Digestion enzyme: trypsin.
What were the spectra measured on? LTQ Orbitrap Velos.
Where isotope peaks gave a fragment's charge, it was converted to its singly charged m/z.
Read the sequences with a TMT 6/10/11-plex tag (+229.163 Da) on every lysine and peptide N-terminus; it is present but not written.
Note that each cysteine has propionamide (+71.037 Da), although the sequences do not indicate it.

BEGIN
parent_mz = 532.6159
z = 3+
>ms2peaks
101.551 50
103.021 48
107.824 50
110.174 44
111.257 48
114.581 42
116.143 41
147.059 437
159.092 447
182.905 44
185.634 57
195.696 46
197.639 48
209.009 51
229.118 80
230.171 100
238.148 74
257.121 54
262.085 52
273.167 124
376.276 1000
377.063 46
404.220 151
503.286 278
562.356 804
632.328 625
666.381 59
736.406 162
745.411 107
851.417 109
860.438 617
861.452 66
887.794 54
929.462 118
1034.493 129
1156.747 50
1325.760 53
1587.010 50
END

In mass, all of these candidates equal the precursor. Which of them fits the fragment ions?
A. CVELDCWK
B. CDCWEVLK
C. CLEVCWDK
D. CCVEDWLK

It is A, CVELDCWK. Ion matches (b and y): 10 for A, 2 for B, 4 for C and 2 for D.

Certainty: 0.99
Marked peaks:
m/z 376.28: y1
m/z 562.36: y2
m/z 736.41: y3
m/z 851.42: y4
m/z 404.22: b1
m/z 503.29: b2
m/z 632.33: b3
m/z 745.41: b4
m/z 860.44: b5
m/z 1034.49: b6
m/z 273.17: y2-NH3++
m/z 229.12: int VE
m/z 159.09: imm W
m/z 230.17: cleaved tag